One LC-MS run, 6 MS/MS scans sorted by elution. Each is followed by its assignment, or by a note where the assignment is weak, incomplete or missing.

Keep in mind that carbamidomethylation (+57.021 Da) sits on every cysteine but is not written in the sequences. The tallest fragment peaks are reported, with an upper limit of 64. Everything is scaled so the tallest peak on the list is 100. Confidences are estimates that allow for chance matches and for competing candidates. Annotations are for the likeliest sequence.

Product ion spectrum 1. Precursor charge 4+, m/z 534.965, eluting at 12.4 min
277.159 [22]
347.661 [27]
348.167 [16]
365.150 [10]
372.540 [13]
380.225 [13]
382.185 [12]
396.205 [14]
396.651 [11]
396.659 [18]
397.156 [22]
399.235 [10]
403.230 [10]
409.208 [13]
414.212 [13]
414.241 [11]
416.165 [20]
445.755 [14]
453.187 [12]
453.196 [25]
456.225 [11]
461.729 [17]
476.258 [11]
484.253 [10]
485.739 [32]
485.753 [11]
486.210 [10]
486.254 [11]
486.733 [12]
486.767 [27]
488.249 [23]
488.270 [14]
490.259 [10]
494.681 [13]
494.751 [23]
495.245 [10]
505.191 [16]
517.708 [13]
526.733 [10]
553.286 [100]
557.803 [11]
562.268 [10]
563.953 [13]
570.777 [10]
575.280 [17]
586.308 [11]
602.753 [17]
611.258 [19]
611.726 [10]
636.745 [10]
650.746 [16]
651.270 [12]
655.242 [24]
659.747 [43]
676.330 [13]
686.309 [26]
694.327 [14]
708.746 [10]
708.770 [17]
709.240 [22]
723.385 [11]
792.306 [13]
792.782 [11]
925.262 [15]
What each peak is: -
Peptide matches: no peptide assigned

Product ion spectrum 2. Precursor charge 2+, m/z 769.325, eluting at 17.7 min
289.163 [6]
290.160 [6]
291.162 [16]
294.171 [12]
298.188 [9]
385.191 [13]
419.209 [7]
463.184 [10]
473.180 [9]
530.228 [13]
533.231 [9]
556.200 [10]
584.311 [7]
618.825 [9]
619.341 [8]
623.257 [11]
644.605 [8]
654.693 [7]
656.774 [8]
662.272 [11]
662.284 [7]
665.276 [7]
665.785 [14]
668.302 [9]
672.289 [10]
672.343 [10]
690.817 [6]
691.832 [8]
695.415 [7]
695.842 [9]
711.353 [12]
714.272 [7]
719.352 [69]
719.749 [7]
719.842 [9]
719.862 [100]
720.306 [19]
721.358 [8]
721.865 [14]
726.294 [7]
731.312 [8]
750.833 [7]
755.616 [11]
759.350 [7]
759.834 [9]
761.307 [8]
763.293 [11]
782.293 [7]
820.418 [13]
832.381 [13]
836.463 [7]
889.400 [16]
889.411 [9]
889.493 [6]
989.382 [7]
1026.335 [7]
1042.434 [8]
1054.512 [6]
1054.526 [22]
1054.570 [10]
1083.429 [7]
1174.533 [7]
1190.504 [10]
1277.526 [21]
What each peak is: 289.16 is y2; 533.23 is y4; 662.27 is y5; 832.38 is y7; 889.40 is y8; 1190.50 is y11; 1277.53 is y12; 463.18 is b4; 763.29 is b8
Peptide matches:
1. PYSDGEGGIEDENR: 90%
Chemical formula: C62H92N18O28
Theoretical neutral mass: 1536.6328 Da
Explained intensity: 14%
Order not fixed by the main ion series: P1-Y2, G5-E6, D11-E12, N13-R14

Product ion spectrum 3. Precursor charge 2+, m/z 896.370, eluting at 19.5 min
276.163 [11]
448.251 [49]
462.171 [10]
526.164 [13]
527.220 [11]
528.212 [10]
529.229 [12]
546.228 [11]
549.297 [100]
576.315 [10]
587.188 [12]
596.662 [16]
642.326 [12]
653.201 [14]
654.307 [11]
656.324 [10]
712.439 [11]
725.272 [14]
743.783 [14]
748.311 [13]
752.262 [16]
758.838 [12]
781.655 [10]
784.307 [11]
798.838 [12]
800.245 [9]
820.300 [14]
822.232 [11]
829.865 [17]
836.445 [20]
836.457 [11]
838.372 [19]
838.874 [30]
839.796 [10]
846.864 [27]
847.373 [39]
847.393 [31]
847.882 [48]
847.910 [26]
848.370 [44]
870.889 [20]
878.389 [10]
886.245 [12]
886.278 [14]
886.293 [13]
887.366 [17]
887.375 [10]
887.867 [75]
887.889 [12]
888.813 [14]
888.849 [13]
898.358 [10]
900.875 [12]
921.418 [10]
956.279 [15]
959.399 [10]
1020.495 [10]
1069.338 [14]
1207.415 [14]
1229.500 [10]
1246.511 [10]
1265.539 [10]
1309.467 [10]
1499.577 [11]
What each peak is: 276.16 is y2; 448.25 is y4; 549.30 is y5; 836.45 is y8; 956.28 is b9; 1020.50 is y10-H3PO4; 1229.50 is y11-H2O; 654.31 is y13-H3PO4++; 1246.51 is b13-H3PO4; 847.37 is precursor-H3PO4++; 887.37 is precursor-H2O++; 847.88 is precursor-H3PO4++ iso1
Peptide matches:
1. GVDDGTES(ph)DTSVTATTR: 70%

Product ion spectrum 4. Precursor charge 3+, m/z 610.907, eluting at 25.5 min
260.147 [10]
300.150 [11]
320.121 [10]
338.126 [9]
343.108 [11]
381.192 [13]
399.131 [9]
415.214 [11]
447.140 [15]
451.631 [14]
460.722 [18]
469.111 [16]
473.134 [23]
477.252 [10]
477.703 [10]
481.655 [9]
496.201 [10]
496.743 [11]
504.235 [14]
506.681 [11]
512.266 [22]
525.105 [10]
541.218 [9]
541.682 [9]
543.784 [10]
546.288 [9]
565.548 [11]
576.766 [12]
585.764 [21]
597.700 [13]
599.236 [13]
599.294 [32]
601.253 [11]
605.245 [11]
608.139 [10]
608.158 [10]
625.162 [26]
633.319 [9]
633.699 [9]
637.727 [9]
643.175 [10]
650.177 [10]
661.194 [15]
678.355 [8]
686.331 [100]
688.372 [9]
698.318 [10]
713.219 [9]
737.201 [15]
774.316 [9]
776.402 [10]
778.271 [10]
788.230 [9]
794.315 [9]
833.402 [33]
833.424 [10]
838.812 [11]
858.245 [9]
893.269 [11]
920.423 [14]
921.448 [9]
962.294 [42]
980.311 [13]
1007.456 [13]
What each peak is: 415.21 is y3; 512.27 is y4; 599.29 is y5; 300.15 is y5++; 686.33 is y6; 833.40 is y7; 920.42 is y8; 460.72 is y8++; 1007.46 is y9; 504.24 is y9++; 585.76 is y10++; 794.32 is y13++; 661.19 is b5; 576.77 is y10-H2O++; 469.11 is b3-H2O; 643.18 is b5-H2O; 893.27 is b7-H2O; 980.31 is b8-H2O
Peptide matches:
1. ENY(ph)SSYSSFSSPHMK: 95%
Chemical formula: C76H108N19O30PS
Theoretical neutral mass: 1829.6968 Da
Explained intensity: 41%
Order not fixed by the main ion series: E1-N2, Y3-S5, H13-K15

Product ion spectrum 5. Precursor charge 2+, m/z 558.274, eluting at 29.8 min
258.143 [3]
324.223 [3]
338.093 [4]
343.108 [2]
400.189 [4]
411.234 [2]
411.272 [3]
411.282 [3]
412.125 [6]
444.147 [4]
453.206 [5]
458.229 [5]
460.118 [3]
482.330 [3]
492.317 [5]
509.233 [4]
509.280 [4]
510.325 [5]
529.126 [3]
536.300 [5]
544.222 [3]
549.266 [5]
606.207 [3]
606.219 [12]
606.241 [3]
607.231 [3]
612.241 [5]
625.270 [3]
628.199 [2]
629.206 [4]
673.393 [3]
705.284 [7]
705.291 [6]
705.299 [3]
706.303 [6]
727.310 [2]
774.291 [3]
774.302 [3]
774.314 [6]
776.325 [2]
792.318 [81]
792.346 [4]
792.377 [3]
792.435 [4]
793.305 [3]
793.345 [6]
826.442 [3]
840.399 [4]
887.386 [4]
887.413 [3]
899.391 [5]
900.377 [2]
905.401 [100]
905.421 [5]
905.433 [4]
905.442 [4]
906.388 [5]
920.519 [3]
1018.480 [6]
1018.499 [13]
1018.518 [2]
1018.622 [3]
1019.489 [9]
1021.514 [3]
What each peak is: 606.22 is y4; 705.28 is y5; 792.32 is y6; 905.40 is y7; 453.21 is y7++; 1018.48 is y8; 324.22 is b3; 510.33 is b5; 840.40 is b7; 258.14 is y2-H2O; 774.30 is y6-H2O; 887.39 is y7-H2O; 492.32 is b5-H2O; 509.28 is precursor-H3PO4++; 549.27 is precursor-H2O++; 343.11 is int VY(ph)
Peptide matches:
1. PLISVY(ph)SEK: 98%
Chemical formula: C48H79N10O18P
Theoretical neutral mass: 1114.5311 Da
Explained intensity: 57%
Order not fixed by the main ion series: Y6-S7, E8-K9

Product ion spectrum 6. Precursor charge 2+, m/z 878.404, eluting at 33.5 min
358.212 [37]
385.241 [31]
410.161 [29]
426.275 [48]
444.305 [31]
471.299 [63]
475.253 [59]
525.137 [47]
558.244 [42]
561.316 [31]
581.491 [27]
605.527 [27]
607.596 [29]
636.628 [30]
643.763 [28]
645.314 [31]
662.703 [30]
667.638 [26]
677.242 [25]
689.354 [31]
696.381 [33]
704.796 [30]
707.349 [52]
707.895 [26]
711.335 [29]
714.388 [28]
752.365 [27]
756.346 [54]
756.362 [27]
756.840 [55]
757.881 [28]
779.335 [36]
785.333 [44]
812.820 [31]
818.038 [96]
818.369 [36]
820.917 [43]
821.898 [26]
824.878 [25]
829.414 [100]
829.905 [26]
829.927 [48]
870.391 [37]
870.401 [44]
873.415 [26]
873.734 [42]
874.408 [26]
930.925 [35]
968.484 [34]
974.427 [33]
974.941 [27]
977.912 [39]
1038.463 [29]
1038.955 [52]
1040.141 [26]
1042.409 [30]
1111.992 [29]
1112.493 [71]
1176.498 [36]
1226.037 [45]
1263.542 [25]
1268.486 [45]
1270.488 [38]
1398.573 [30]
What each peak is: 475.25 is y4; 1042.41 is y9; 1398.57 is y12; 756.35 is y13++; 358.21 is b3; 471.30 is b4; 714.39 is b6; 1268.49 is y11-NH3; 707.35 is y13-H3PO4++; 696.38 is b6-H2O; 968.48 is b9-H3PO4; 1263.54 is b11-H2O; 829.41 is precursor-H3PO4++
Peptide matches:
1. MILIQDGS(ph)QNTNVDK: 60%
2. MILIQDGSQNT(ph)NVDK: 15%

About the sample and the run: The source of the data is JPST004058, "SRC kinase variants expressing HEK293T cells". In terms of species, the sample is from Homo sapiens. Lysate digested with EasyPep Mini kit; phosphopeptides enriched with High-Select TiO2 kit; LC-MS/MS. The sample: strain: HEK293T; material: cell lysate; extract: TiO2 phosphopeptide enrichment. Digest: trypsin.